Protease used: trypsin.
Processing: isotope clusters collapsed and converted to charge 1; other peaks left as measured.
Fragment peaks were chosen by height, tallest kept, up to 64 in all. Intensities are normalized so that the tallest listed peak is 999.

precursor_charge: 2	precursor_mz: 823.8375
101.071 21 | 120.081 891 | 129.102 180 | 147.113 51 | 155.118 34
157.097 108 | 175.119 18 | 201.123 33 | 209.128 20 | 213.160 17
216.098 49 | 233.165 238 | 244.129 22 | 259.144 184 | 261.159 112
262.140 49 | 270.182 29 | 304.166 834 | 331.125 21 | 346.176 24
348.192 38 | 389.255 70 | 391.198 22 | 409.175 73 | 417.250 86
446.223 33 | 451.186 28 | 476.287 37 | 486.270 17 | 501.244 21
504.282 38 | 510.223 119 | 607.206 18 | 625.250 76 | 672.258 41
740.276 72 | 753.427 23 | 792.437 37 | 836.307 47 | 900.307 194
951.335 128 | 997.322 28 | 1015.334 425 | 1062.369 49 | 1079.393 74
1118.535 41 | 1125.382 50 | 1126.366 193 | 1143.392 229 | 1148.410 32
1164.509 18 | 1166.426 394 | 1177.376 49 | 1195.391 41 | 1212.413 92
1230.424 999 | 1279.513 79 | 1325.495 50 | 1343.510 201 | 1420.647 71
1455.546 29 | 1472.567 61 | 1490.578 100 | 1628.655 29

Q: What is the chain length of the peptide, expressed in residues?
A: Number of residues: 14.

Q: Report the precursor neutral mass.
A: Computed: 1645.660 Da. Method: (m/z − 1.00728) × 2.

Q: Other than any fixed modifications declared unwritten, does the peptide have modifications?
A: Yes, the peptide has carbamidomethylation on C8 and oxidation on M12.

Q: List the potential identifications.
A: GVFLSQDC[+57.0215]DDTM[+15.9949]DK, very high

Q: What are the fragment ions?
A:
147.113,y1
262.140,y2
409.175,y3
510.223,y4
625.250,y5
740.276,y6
900.307,y7
1015.334,y8
1143.392,y9
1230.424,y10
1343.510,y11
672.258,y11++
1490.578,y12
157.097,b2
304.166,b3
417.250,b4
504.282,b5
244.129,y2-H2O
446.223,y4-CH4SO
836.307,y7-CH4SO
951.335,y8-CH4SO
997.322,y8-H2O
1079.393,y9-CH4SO
1125.382,y9-H2O
1126.366,y9-NH3
1166.426,y10-CH4SO
1212.413,y10-H2O
607.206,y10-NH3++
1279.513,y11-CH4SO
1325.495,y11-H2O
1472.567,y12-H2O
486.270,b5-H2O
129.102,a2
389.255,a4
476.287,a5
201.123,internal-LS
216.098,internal-SQ
233.165,internal-FL-CO
261.159,internal-FL
331.125,internal-SQD
348.192,internal-FLS
101.071,immonium Q
120.081,immonium F

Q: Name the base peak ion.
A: The annotation at m/z 1230.424 is y10, which stands for the last 10 residues (SQDCDDTMDK), charge 1+.

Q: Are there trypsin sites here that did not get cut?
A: Zero missed sites.